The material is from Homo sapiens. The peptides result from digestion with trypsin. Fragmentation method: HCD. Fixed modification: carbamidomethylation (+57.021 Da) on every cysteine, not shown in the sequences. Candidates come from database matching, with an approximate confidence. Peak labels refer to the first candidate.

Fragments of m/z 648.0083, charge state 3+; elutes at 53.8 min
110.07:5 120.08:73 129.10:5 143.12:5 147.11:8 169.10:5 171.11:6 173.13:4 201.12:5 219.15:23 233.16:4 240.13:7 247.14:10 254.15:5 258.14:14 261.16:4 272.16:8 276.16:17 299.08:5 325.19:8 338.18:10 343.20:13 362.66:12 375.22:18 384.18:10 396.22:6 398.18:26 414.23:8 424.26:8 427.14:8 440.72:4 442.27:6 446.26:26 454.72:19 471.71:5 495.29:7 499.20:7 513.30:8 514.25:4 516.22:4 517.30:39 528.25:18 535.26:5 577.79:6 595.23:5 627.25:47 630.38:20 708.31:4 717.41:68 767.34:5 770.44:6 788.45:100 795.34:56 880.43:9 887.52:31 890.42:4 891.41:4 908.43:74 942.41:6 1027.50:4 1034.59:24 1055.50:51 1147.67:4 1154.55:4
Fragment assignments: 788.45 -> y8; 908.43 -> b8; 120.08 -> imm. F; 717.41 -> y7; 795.34 -> b7; 1055.50 -> b9; 627.25 -> b5; 517.30 -> y5; 887.52 -> y9; 446.26 -> y4; 398.18 -> b7++; 1034.59 -> y10; 219.15 -> internal FV-CO; 630.38 -> y6; 454.72 -> b8++; 528.25 -> b9++; 375.22 -> y3; 276.16 -> y2; 258.14 -> y2-H2O; 343.20 -> internal ASLA; 362.66 -> b6++; 338.18 -> b3; 247.14 -> internal FV; 880.43 -> a8; 147.11 -> y1; 427.14 -> internal HCQ(deam); 272.16 -> internal ASL; 577.79 -> b10++; 171.11 -> internal VA; 770.44 -> y8-H2O; 169.10 -> internal PA; 254.15 -> internal ASL-H2O; 129.10 -> y1-H2O; 110.07 -> imm. H; 143.12 -> internal VA-CO; 201.12 -> b2; 173.13 -> a2; 261.16 -> internal IF; 891.41 -> b8-H2O M+1; 890.42 -> b8-H2O; 1027.50 -> a9; 233.16 -> internal IF-CO; 1147.67 -> y11
Sequence: TVHCQ(deam)PAIFVASLAAVEK (99%)
Modifications: deamidation on Q5 | Molecular formula: C87H140N22O26S | Theoretical neutral mass: 1941.0030 Da | Backbone bonds with an ion: 15 of 17 | Source protein: Malonyl-CoA-acyl carrier protein transacylase, mitochondrial (MCAT, Q8IVS2) | Neutral mass: 1941.003 Da | Order not fixed by the main ion series: T1-V2, C4-Q5